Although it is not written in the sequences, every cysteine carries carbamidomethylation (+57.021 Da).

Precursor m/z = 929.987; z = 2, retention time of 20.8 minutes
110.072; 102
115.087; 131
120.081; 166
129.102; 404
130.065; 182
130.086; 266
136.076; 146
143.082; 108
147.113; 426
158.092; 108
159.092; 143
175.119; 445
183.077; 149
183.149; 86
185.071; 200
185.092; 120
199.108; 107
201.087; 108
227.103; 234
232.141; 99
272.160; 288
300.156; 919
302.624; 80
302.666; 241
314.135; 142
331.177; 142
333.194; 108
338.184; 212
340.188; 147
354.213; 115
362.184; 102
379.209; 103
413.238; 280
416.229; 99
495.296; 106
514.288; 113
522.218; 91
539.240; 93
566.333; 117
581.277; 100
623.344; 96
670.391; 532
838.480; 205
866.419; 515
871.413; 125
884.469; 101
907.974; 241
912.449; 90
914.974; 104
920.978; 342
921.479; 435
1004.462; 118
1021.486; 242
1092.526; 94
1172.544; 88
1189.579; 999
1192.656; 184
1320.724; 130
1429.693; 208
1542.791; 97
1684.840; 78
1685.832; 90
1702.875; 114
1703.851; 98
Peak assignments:
* 175.119 = y1
* 232.141 = y2
* 379.209 = y3
* 539.240 = y4
* 1021.486 = y9
* 1092.526 = y10
* 1189.579 = y11
* 201.087 = b2
* 300.156 = b3
* 413.238 = b4
* 514.288 = b5
* 670.391 = b6
* 838.480 = b8
* 1320.724 = b13
* 1684.840 = b16
* 158.092 = y1-NH3
* 362.184 = y3-NH3
* 522.218 = y4-NH3
* 1004.462 = y9-NH3
* 1172.544 = y11-NH3
* 1429.693 = y13-NH3
* 1542.791 = y14-NH3
* 183.077 = b2-H2O
* 272.160 = a3
* 920.978 = precursor-H2O++
* 921.479 = precursor-NH3++
* 120.081 = Imm-F
* 1685.832 = b16 13C
Peptide call: [+42.0106]-SAVLTRPAPGTVQCFGR
Probability: 0.99
PTMs: acetylation on the N-terminus | Calculated monoisotopic mass: 1857.9520 Da | Share of listed intensity explained: 53% | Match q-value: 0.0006 | Species: Brachypodium distachyon | Precursor neutral mass: 1857.959 Da | Residues the ladder does not order: S1-A2, P9-Q13

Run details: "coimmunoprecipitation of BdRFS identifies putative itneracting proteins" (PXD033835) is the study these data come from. In terms of species, the sample is from Brachypodium distachyon. Sample conditions: material: leaf; health: healthy; extract: co-immunoprecipitation eluate, in-gel trypsin digest. Protease: trypsin. These are HCD spectra acquired on Q Exactive HF.